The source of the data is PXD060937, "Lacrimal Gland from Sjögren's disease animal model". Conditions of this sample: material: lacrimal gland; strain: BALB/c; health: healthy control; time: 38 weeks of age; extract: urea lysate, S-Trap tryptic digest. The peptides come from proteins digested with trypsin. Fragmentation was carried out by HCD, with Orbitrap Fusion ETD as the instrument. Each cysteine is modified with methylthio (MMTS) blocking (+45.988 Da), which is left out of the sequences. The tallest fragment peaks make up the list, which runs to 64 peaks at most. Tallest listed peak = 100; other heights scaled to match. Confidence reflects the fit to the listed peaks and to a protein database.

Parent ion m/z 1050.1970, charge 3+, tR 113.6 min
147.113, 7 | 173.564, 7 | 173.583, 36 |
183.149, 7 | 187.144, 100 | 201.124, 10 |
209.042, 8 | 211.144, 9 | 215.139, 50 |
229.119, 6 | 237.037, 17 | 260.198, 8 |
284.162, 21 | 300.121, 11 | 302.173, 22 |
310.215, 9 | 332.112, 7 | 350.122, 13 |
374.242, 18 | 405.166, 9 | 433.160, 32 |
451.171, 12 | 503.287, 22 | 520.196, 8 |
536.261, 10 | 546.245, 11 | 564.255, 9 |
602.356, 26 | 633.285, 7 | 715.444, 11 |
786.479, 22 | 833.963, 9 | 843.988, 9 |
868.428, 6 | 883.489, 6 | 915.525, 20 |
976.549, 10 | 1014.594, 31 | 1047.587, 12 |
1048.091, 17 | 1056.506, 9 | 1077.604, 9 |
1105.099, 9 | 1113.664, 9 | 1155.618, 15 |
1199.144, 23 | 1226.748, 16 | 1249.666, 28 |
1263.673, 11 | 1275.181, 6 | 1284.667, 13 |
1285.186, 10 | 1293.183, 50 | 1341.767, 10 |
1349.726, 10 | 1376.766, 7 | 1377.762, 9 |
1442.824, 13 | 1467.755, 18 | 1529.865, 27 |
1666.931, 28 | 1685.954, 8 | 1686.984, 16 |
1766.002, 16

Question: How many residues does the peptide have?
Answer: It contains 30 residues.

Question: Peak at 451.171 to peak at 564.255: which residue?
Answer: The interval measures 113.084 and matches leucine or isoleucine (L/I), residue mass 113.084.

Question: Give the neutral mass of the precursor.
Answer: 3147.569 Da, found by subtracting 1.00728 from the m/z and multiplying the difference by 3.

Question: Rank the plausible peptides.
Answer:
* TLSCLSTSTDAASVVHSTDLVVEAIVENLK	0.99

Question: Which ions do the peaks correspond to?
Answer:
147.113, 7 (y1) | 173.564, 7 (n/a) | 173.583, 36 (n/a) |
183.149, 7 (n/a) | 187.144, 100 (a2) | 201.124, 10 (int. LS) |
209.042, 8 (int. SC-CO) | 211.144, 9 (n/a) | 215.139, 50 (b2) |
229.119, 6 (int. DL) | 237.037, 17 (int. SC) | 260.198, 8 (y2) |
284.162, 21 (b3-H2O) | 300.121, 11 (n/a) | 302.173, 22 (b3) |
310.215, 9 (n/a) | 332.112, 7 (int. LSC-H2O) | 350.122, 13 (int. LSC) |
374.242, 18 (y3) | 405.166, 9 (int. TSTD) | 433.160, 32 (b4-H2O) |
451.171, 12 (b4) | 503.287, 22 (y4) | 520.196, 8 (n/a) |
536.261, 10 (a5) | 546.245, 11 (b5-H2O) | 564.255, 9 (b5) |
602.356, 26 (y5) | 633.285, 7 (b6-H2O) | 715.444, 11 (y6) |
786.479, 22 (y7) | 833.963, 9 (y15(2+)) | 843.988, 9 (n/a) |
868.428, 6 (n/a) | 883.489, 6 (y16(2+)) | 915.525, 20 (y8) |
976.549, 10 (y18(2+)) | 1014.594, 31 (y9) | 1047.587, 12 (y20(2+)) |
1048.091, 17 (y20(2+) isotope) | 1056.506, 9 (n/a) | 1077.604, 9 (n/a) |
1105.099, 9 (y21(2+)) | 1113.664, 9 (y10) | 1155.618, 15 (y22(2+)) |
1199.144, 23 (y23(2+)) | 1226.748, 16 (y11) | 1249.666, 28 (y24(2+)) |
1263.673, 11 (n/a) | 1275.181, 6 (n/a) | 1284.667, 13 (y25-NH3(2+)) |
1285.186, 10 (n/a) | 1293.183, 50 (y25(2+)) | 1341.767, 10 (y12) |
1349.726, 10 (y26(2+)) | 1376.766, 7 (n/a) | 1377.762, 9 (n/a) |
1442.824, 13 (y13) | 1467.755, 18 (y28(2+)) | 1529.865, 27 (y14) |
1666.931, 28 (y15) | 1685.954, 8 (n/a) | 1686.984, 16 (n/a) |
1766.002, 16 (y16)

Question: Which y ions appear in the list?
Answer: y1, y2, y3, y4, y5, y6, y7, y8, y9, y10, y11, y12, y13, y14, y15, y16, y18, y20, y21, y22, y23, y24, y25, y26 and y28.